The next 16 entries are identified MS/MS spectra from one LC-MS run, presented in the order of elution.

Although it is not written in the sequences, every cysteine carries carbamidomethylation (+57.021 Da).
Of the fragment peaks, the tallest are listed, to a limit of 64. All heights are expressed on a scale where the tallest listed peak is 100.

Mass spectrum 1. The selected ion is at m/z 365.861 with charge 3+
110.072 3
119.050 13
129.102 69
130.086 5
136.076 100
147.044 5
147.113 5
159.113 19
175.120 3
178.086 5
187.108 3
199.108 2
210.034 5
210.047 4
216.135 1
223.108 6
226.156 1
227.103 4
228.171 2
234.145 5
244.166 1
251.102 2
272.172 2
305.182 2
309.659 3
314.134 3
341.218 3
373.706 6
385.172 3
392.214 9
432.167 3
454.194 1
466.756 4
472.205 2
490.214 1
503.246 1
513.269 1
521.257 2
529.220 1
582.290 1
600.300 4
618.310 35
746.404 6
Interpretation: YSVKPESASK - secure, 99%
Modifications: none
Formula: C48H78N12O17
Matched intensity: 85%
Measured neutral mass: 1094.561 Da
Fragment matches: 129.102 -> y(1)-H2O | 130.086 -> y(1)-NH3 | 136.076 -> immonium Y | 147.113 -> y(1) | 159.113 -> int. SV-CO | 187.108 -> int. SV | 199.108 -> int. PE-CO | 216.135 -> y(2)-H2O | 223.108 -> a(2) | 226.156 -> int. KP | 227.103 -> int. PE | 228.171 -> int. VK | 234.145 -> y(2) | 251.102 -> b(2) | 305.182 -> y(3) | 309.659 -> y(6)++ | 314.134 -> int. PES | 373.706 -> y(7)++ | 385.172 -> int. PESA | 392.214 -> y(4) | 466.756 -> y(9)++ | 472.205 -> int. PESAS | 503.246 -> y(5)-H2O | 521.257 -> y(5) | 600.300 -> y(6)-H2O | 618.310 -> y(6) | 746.404 -> y(7)

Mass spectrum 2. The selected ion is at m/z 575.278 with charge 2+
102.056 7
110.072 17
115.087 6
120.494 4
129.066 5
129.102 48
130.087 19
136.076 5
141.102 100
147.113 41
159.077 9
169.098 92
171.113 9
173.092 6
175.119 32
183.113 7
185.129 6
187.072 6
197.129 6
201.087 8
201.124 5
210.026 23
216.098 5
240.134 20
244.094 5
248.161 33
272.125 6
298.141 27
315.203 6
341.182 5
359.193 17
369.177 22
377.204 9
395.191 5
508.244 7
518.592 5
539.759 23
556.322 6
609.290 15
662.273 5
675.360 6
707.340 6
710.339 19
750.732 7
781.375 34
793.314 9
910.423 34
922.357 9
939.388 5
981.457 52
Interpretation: APAEATTMETK - secure, 99%
Modifications: none
Formula: C47H80N12O19S
Matched intensity: 75%
Measured neutral mass: 1148.541 Da
Fragment matches: 102.056 -> immonium E | 129.102 -> y(1)-H2O | 130.087 -> y(1)-NH3 | 141.102 -> a(2) | 147.113 -> y(1) | 169.098 -> b(2) | 173.092 -> int. AT | 201.087 -> int. AE | 240.134 -> b(3) | 248.161 -> y(2) | 272.125 -> int. AEA | 298.141 -> int. PAE | 341.182 -> a(4) | 359.193 -> y(3)-H2O | 369.177 -> b(4) | 377.204 -> y(3) | 508.244 -> y(4) | 539.759 -> y(10)++ | 609.290 -> y(5) | 710.339 -> y(6) | 781.375 -> y(7) | 910.423 -> y(8) | 981.457 -> y(9)

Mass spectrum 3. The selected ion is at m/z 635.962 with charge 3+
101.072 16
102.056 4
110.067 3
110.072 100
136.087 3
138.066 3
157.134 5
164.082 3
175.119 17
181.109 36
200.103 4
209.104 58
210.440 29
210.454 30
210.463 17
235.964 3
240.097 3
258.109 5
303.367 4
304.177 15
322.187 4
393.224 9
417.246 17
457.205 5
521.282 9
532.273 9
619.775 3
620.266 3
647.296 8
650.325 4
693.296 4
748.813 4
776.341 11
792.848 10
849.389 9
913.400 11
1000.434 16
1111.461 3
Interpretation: HALAQEQQSHEDDLER - secure, 99%
Modifications: none
Formula: C77H120N26O31
Matched intensity: 80%
Measured neutral mass: 1904.864 Da
Fragment matches: 101.072 -> immonium Q | 102.056 -> immonium E | 110.072 -> immonium H | 175.119 -> y(1) | 181.109 -> a(2) | 200.103 -> int. AQ | 209.104 -> b(2) | 240.097 -> int. QE-H2O | 258.109 -> int. QE | 304.177 -> b(3)-H2O | 322.187 -> b(3) | 393.224 -> b(4) | 417.246 -> y(3) | 457.205 -> y(7)++ | 521.282 -> b(5) | 532.273 -> y(4) | 619.775 -> y(10)-H2O++ | 620.266 -> y(10)-NH3++ | 647.296 -> y(5) | 650.325 -> b(6) | 693.296 -> y(11)++ | 748.813 -> y(12)-NH3++ | 776.341 -> y(6) | 792.848 -> y(13)++ | 849.389 -> y(14)++ | 913.400 -> y(7) | 1000.434 -> y(8) | 1111.461 -> y(9)-NH3

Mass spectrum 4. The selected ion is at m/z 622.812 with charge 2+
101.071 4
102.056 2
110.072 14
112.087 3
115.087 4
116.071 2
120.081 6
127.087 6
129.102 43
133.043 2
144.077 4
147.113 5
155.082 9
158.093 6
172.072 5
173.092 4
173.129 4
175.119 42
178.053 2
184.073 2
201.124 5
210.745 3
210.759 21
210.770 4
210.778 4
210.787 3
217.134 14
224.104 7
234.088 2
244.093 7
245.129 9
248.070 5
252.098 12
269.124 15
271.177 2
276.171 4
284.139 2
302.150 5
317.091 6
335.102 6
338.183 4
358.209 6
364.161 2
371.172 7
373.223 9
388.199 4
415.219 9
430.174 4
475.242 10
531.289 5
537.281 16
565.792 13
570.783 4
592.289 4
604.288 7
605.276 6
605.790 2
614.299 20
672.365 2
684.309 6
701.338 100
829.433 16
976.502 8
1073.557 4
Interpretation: NGPFKPEHYR - secure, 99%
Modifications: none
Formula: C57H81N17O15
Matched intensity: 67%
Measured neutral mass: 1243.609 Da
Fragment matches: 102.056 -> immonium E | 110.072 -> immonium H | 112.087 -> immonium R-NH3 | 120.081 -> immonium F | 127.087 -> int. GP-CO | 144.077 -> a(2) | 155.082 -> int. GP | 158.093 -> y(1)-NH3 | 172.072 -> b(2) | 175.119 -> y(1) | 217.134 -> int. PF-CO | 245.129 -> int. PF | 252.098 -> b(3)-NH3 | 269.124 -> b(3) | 276.171 -> int. FK | 302.150 -> int. GPF | 338.183 -> y(2) | 364.161 -> int. PEH | 373.223 -> int. PFK | 415.219 -> y(6)++ | 430.174 -> int. EHY | 475.242 -> y(3) | 537.281 -> y(8)++ | 565.792 -> y(9)++ | 604.288 -> y(4) | 614.299 -> p-NH3++ | 684.309 -> y(5)-NH3 | 701.338 -> y(5) | 829.433 -> y(6) | 976.502 -> y(7) | 1073.557 -> y(8)

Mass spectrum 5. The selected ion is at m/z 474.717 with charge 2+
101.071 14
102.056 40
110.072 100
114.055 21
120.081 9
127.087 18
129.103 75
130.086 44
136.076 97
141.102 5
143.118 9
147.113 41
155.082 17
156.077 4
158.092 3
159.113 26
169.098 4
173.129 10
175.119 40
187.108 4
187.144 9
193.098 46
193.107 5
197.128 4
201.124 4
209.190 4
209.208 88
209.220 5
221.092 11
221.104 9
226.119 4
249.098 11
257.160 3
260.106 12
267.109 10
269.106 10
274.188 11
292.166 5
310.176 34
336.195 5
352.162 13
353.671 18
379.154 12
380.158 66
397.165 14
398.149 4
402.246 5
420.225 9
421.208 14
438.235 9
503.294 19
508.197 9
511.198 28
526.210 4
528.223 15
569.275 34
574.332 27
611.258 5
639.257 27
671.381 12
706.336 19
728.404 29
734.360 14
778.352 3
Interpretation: [Acetyl]-AEHMQYK - secure, 99%
Modifications: acetylation on the N-terminus
Formula: C41H61N11O13S
Matched intensity: 61%
Measured neutral mass: 947.419 Da
Fragment matches: 101.071 -> immonium Q | 102.056 -> immonium E | 110.072 -> immonium H | 114.055 -> b(1) | 129.103 -> y(1)-H2O | 130.086 -> y(1)-NH3 | 136.076 -> immonium Y | 147.113 -> y(1) | 249.098 -> int. EH-H2O | 260.106 -> int. MQ | 267.109 -> int. EH | 269.106 -> int. HM | 292.166 -> y(2)-H2O | 310.176 -> y(2) | 352.162 -> a(3) | 353.671 -> y(5)++ | 380.158 -> b(3) | 397.165 -> int. HMQ | 398.149 -> int. EHM | 420.225 -> y(3)-H2O | 421.208 -> y(3)-NH3 | 438.235 -> y(3) | 511.198 -> b(4) | 526.210 -> int. EHMQ | 569.275 -> y(4) | 611.258 -> a(5) | 639.257 -> b(5) | 706.336 -> y(5)

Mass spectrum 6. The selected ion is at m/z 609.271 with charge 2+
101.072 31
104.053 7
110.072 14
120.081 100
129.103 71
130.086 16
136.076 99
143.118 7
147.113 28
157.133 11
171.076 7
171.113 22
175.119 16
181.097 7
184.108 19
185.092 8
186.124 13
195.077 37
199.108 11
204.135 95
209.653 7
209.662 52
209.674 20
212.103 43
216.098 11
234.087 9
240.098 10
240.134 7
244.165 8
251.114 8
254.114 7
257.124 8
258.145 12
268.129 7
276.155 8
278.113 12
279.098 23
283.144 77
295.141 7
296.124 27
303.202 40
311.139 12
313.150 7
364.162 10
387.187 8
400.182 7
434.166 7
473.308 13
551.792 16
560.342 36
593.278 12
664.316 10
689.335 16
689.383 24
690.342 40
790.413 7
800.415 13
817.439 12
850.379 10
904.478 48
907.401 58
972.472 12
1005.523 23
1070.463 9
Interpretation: FYGGEASTEEK - secure, 99%
Modifications: none
Formula: C53H76N12O21
Matched intensity: 38%
Measured neutral mass: 1216.527 Da
Fragment matches: 120.081 -> immonium F | 129.103 -> y(1)-H2O | 130.086 -> y(1)-NH3 | 136.076 -> immonium Y | 147.113 -> y(1) | 258.145 -> y(2)-H2O | 276.155 -> y(2) | 278.113 -> int. YGG | 283.144 -> a(2) | 311.139 -> b(2) | 387.187 -> y(3)-H2O | 593.278 -> y(5) | 664.316 -> y(6) | 850.379 -> y(8) | 907.401 -> y(9) | 1070.463 -> y(10)

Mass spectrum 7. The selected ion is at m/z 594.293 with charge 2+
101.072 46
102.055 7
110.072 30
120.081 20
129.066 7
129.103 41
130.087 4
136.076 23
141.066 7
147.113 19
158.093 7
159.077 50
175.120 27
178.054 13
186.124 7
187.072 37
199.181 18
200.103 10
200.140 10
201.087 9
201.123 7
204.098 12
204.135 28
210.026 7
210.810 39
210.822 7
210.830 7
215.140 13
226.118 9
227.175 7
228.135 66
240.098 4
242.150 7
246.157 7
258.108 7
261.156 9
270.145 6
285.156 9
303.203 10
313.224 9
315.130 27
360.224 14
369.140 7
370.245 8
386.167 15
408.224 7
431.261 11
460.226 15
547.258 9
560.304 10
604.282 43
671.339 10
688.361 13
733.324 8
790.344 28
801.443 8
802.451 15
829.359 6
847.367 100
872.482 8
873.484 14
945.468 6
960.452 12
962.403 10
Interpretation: GGLLGGEGSGGGGGR - secure, 99%
Modifications: none
Formula: C46H78N18O19
Matched intensity: 32%
Measured neutral mass: 1186.571 Da
Fragment matches: 102.055 -> immonium E | 158.093 -> y(1)-NH3 | 175.120 -> y(1) | 200.140 -> a(3) | 228.135 -> b(3) | 460.226 -> y(6) | 547.258 -> y(7) | 604.282 -> y(8) | 733.324 -> y(9) | 790.344 -> y(10) | 829.359 -> y(11)-H2O | 847.367 -> y(11) | 960.452 -> y(12)

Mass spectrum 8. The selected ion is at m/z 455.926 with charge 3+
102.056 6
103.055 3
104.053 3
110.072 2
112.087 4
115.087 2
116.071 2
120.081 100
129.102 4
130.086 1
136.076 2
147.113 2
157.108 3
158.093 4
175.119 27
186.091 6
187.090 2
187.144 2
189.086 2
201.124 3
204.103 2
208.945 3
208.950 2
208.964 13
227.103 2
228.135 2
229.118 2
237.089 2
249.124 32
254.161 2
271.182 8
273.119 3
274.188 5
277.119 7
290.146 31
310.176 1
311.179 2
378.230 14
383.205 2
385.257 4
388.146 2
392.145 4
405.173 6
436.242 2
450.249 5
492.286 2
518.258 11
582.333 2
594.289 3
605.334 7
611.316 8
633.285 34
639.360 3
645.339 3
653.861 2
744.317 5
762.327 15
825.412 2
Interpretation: RPELDVDRPIR - secure, 99%
Modifications: none
Formula: C58H100N20O18
Matched intensity: 24%
Measured neutral mass: 1364.756 Da
Fragment matches: 102.056 -> immonium E | 112.087 -> immonium R-NH3 | 157.108 -> y(1)-H2O | 158.093 -> y(1)-NH3 | 175.119 -> y(1) | 254.161 -> b(2) | 271.182 -> y(4)++ | 378.230 -> y(6)++ | 383.205 -> b(3) | 385.257 -> y(3) | 450.249 -> p-NH3+++ | 492.286 -> y(8)++ | 594.289 -> b(5)-NH3 | 605.334 -> y(10)++ | 611.316 -> b(5) | 639.360 -> y(5)-NH3 | 825.412 -> b(7)

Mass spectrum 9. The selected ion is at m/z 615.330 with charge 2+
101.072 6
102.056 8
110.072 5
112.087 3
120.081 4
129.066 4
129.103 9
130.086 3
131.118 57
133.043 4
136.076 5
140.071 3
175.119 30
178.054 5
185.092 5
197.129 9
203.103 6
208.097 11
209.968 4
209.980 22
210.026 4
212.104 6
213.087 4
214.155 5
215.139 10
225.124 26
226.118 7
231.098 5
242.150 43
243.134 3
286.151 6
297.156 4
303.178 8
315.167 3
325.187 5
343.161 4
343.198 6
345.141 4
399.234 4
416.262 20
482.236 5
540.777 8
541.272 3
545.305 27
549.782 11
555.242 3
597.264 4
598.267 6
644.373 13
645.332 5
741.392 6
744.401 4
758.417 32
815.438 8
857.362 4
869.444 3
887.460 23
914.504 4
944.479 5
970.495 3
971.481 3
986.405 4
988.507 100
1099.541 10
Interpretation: LQTENVELQR - secure, 99%
Modifications: none
Formula: C51H88N16O19
Matched intensity: 65%
Measured neutral mass: 1228.645 Da
Fragment matches: 101.072 -> immonium Q | 102.056 -> immonium E | 112.087 -> immonium R-NH3 | 175.119 -> y(1) | 203.103 -> int. TE-CO | 213.087 -> int. TE-H2O | 214.155 -> a(2) | 215.139 -> int. EL-CO | 225.124 -> b(2)-NH3 | 231.098 -> int. TE | 242.150 -> b(2) | 243.134 -> int. EL | 286.151 -> y(2)-NH3 | 303.178 -> y(2) | 325.187 -> b(3)-H2O | 343.161 -> int. ENV | 343.198 -> b(3) | 345.141 -> int. TEN | 399.234 -> y(3)-NH3 | 416.262 -> y(3) | 545.305 -> y(4) | 549.782 -> y(9)-H2O++ | 644.373 -> y(5) | 741.392 -> y(6)-NH3 | 758.417 -> y(6) | 869.444 -> y(7)-H2O | 887.460 -> y(7) | 970.495 -> y(8)-H2O | 971.481 -> y(8)-NH3 | 988.507 -> y(8) | 1099.541 -> y(9)-NH3

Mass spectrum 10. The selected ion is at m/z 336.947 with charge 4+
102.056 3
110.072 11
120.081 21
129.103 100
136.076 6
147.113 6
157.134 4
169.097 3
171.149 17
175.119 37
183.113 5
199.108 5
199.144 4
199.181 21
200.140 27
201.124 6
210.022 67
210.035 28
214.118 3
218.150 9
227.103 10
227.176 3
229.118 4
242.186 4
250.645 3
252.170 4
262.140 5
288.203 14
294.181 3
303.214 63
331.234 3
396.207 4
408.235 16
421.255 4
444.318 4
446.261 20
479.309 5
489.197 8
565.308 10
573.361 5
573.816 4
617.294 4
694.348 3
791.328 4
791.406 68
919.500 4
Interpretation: VVNLKPEFDKR - secure, 99%
Modifications: none
Formula: C61H101N17O17
Matched intensity: 38%
Measured neutral mass: 1343.759 Da
Fragment matches: 102.056 -> immonium E | 120.081 -> immonium F | 171.149 -> a(2) | 175.119 -> y(1) | 199.144 -> b(2) | 303.214 -> y(2) | 396.207 -> y(6)++ | 489.197 -> int. PEFD | 565.308 -> y(4) | 573.816 -> y(9)++ | 617.294 -> int. PEFDK | 694.348 -> y(5) | 791.406 -> y(6) | 919.500 -> y(7)

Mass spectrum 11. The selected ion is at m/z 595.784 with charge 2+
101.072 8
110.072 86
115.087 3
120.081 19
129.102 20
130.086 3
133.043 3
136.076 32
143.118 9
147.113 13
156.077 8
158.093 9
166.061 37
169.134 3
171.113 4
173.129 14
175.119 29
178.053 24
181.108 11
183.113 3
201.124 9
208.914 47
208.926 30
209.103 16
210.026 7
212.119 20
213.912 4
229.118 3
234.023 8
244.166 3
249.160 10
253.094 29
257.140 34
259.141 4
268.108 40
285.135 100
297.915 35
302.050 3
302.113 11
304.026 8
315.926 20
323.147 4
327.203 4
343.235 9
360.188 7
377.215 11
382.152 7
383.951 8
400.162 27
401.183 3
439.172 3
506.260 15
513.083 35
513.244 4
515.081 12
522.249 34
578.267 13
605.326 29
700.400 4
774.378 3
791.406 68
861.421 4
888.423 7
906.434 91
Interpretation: FHDWVETTR - secure, 99%
Modifications: none
Formula: C54H75N15O16
Matched intensity: 54%
Measured neutral mass: 1189.553 Da
Fragment matches: 110.072 -> immonium H | 120.081 -> immonium F | 158.093 -> y(1)-NH3 | 175.119 -> y(1) | 201.124 -> int. VE-CO | 229.118 -> int. VE | 253.094 -> int. HD | 257.140 -> a(2) | 259.141 -> y(2)-NH3 | 285.135 -> b(2) | 302.113 -> int. DW | 360.188 -> y(3)-NH3 | 377.215 -> y(3) | 382.152 -> b(3)-H2O | 400.162 -> b(3) | 401.183 -> int. DWV | 439.172 -> int. HDW | 506.260 -> y(4) | 513.244 -> y(8)-H2O++ | 522.249 -> y(8)++ | 605.326 -> y(5) | 774.378 -> y(6)-NH3 | 791.406 -> y(6) | 888.423 -> y(7)-H2O | 906.434 -> y(7)

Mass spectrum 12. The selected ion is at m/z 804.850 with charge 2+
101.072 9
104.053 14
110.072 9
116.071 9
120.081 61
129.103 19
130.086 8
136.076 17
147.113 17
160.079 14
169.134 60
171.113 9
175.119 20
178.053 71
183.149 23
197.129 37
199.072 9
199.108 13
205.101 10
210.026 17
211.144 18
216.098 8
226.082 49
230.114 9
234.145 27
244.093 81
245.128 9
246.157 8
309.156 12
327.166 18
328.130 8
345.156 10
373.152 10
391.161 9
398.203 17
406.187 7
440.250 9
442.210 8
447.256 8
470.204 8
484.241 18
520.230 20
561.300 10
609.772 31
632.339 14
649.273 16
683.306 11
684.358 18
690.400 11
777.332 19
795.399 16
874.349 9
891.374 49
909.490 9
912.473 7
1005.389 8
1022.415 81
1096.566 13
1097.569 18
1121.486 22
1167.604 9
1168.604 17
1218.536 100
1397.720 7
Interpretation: ENFPVMNQENCAR - secure, 99%
Modifications: only the fixed ones
Formula: C65H101N21O23S2
Matched intensity: 59%
Measured neutral mass: 1607.685 Da
Fragment matches: 101.072 -> immonium Q | 104.053 -> immonium M | 120.081 -> immonium F | 169.134 -> int. PV-CO | 175.119 -> y(1) | 197.129 -> int. PV | 216.098 -> a(2) | 226.082 -> b(2)-H2O | 244.093 -> b(2) | 245.128 -> int. FP | 246.157 -> y(2) | 345.156 -> int. VMN | 373.152 -> b(3)-H2O | 391.161 -> b(3) | 406.187 -> y(3) | 442.210 -> int. PVMN | 470.204 -> b(4)-H2O | 520.230 -> y(4) | 609.772 -> y(10)++ | 649.273 -> y(5) | 683.306 -> y(11)++ | 777.332 -> y(6) | 874.349 -> y(7)-NH3 | 891.374 -> y(7) | 1005.389 -> y(8)-NH3 | 1022.415 -> y(8) | 1121.486 -> y(9) | 1218.536 -> y(10)

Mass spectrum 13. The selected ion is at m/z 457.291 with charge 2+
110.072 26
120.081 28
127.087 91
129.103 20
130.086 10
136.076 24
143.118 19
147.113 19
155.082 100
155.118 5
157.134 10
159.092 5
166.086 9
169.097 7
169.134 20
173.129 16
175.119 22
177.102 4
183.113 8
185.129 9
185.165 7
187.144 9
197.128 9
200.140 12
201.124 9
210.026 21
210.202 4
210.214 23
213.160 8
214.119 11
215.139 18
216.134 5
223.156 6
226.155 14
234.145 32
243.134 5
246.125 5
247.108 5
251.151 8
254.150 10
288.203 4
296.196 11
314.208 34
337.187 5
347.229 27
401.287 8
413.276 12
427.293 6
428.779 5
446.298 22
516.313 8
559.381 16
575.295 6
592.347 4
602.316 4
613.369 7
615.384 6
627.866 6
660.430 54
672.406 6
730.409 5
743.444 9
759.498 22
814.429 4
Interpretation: GPVTIVISK - secure, 99%
Modifications: none
Formula: C42H76N10O12
Matched intensity: 63%
Measured neutral mass: 912.567 Da
Fragment matches: 127.087 -> a(2) | 129.103 -> y(1)-H2O | 130.086 -> y(1)-NH3 | 147.113 -> y(1) | 155.082 -> b(2) | 169.134 -> int. PV-CO | 173.129 -> int. VT-CO | 183.113 -> int. VT-H2O | 185.165 -> int. IV-CO | 197.128 -> int. PV | 201.124 -> int. VT | 213.160 -> int. IV | 215.139 -> y(4)-NH3++ | 216.134 -> y(2)-H2O | 226.155 -> a(3) | 234.145 -> y(2) | 254.150 -> b(3) | 296.196 -> int. VTI-H2O | 314.208 -> int. VTI | 337.187 -> b(4)-H2O | 347.229 -> y(3) | 413.276 -> int. VTIV | 427.293 -> int. TIVI | 428.779 -> y(8)++ | 446.298 -> y(4) | 559.381 -> y(5) | 660.430 -> y(6) | 759.498 -> y(7)

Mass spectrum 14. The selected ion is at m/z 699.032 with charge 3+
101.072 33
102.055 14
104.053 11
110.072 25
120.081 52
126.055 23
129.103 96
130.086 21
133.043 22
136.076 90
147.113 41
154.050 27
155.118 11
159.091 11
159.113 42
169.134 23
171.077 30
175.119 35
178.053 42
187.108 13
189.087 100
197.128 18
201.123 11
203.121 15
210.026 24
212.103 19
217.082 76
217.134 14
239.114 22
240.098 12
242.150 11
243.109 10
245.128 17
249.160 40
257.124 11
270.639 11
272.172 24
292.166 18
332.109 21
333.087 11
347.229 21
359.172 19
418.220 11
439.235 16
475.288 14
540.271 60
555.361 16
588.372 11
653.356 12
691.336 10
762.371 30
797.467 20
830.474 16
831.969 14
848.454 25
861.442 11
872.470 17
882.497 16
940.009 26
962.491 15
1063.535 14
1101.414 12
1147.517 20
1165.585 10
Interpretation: SEDTFVRPVYAGNALQTVK - probable, 90%
Modifications: none
Formula: C93H147N25O30
Matched intensity: 42%
Measured neutral mass: 2094.074 Da
Fragment matches: 101.072 -> immonium Q | 102.055 -> immonium E | 120.081 -> immonium F | 129.103 -> y(1)-H2O | 130.086 -> y(1)-NH3 | 136.076 -> immonium Y | 147.113 -> y(1) | 189.087 -> a(2) | 217.082 -> b(2) | 243.109 -> int. AGN | 332.109 -> b(3) | 347.229 -> y(3) | 475.288 -> y(4) | 588.372 -> y(5) | 830.474 -> y(8) | 831.969 -> y(15)++ | 882.497 -> y(16)++ | 940.009 -> y(17)++

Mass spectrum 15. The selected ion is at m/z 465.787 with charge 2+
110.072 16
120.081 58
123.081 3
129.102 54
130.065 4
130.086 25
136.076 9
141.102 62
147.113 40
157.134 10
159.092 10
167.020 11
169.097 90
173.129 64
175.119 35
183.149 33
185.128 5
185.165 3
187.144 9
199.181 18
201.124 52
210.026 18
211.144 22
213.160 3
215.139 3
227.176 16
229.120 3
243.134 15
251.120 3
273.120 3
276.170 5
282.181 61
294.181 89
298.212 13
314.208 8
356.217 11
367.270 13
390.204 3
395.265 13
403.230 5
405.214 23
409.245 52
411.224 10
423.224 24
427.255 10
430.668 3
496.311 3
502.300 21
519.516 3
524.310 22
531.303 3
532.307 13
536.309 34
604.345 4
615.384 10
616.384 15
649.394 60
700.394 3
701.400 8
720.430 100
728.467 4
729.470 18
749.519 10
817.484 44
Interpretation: LPALIEFK - secure, 99%
Modifications: none
Formula: C46H75N9O11
Matched intensity: 73%
Measured neutral mass: 929.559 Da
Fragment matches: 120.081 -> immonium F | 129.102 -> y(1)-H2O | 130.086 -> y(1)-NH3 | 141.102 -> int. PA-CO | 147.113 -> y(1) | 157.134 -> int. AL-CO | 169.097 -> int. PA | 183.149 -> a(2) | 185.128 -> int. AL | 199.181 -> int. LI-CO | 211.144 -> b(2) | 215.139 -> int. IE-CO | 227.176 -> int. LI | 243.134 -> int. IE | 276.170 -> y(2)-H2O | 282.181 -> b(3) | 294.181 -> y(2) | 298.212 -> int. ALI | 356.217 -> int. LIE | 367.270 -> a(4) | 390.204 -> int. IEF | 395.265 -> b(4) | 405.214 -> y(3)-H2O | 409.245 -> y(7)++ | 423.224 -> y(3) | 427.255 -> int. ALIE | 524.310 -> int. PALIE | 536.309 -> y(4) | 649.394 -> y(5) | 720.430 -> y(6) | 817.484 -> y(7)

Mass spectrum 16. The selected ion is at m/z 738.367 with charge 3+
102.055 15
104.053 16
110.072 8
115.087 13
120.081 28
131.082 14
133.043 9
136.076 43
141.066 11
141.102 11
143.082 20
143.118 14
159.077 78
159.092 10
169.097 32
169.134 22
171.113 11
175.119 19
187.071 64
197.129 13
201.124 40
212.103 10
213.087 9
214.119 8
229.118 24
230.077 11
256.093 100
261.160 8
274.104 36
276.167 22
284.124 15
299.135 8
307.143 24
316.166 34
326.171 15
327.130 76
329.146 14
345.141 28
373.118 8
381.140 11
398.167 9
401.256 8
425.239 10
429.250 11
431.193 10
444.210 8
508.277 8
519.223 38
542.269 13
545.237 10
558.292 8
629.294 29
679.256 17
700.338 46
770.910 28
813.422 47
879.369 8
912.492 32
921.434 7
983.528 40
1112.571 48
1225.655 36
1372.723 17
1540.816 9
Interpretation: DASAVNDPAFLEAVLASHETR - secure, 99%
Modifications: none
Formula: C95H149N27O34
Matched intensity: 69%
Measured neutral mass: 2212.079 Da
Fragment matches: 102.055 -> immonium E | 110.072 -> immonium H | 120.081 -> immonium F | 141.102 -> int. PA-CO | 143.118 -> int. AV-CO | 159.077 -> a(2) | 169.097 -> int. PA | 171.113 -> int. AV | 175.119 -> y(1) | 187.071 -> b(2) | 213.087 -> int. DP | 214.119 -> int. VN | 230.077 -> int. ND | 256.093 -> b(3)-H2O | 261.160 -> int. FL | 274.104 -> b(3) | 276.167 -> y(2) | 284.124 -> int. DPA | 316.166 -> int. PAF | 327.130 -> b(4)-H2O | 329.146 -> int. VND | 345.141 -> b(4) | 398.167 -> int. NDPA | 429.250 -> int. PAFL | 431.193 -> int. DPAF | 444.210 -> b(5) | 542.269 -> y(4) | 558.292 -> int. PAFLE | 700.338 -> y(6) | 770.910 -> y(14)++ | 813.422 -> y(7) | 912.492 -> y(8) | 983.528 -> y(9) | 1112.571 -> y(10) | 1225.655 -> y(11) | 1372.723 -> y(12) | 1540.816 -> y(14)

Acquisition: Organism of origin: Macrostomum lignano. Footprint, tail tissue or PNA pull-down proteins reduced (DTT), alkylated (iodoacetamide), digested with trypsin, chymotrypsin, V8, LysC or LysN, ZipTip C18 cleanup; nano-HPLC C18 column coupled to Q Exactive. Recorded for this sample: strain: DV1; material: tail tissue; extract: deglycosylated. Proteins were digested with trypsin. Mass spectrometer: Q Exactive. Fragmentation method: HCD.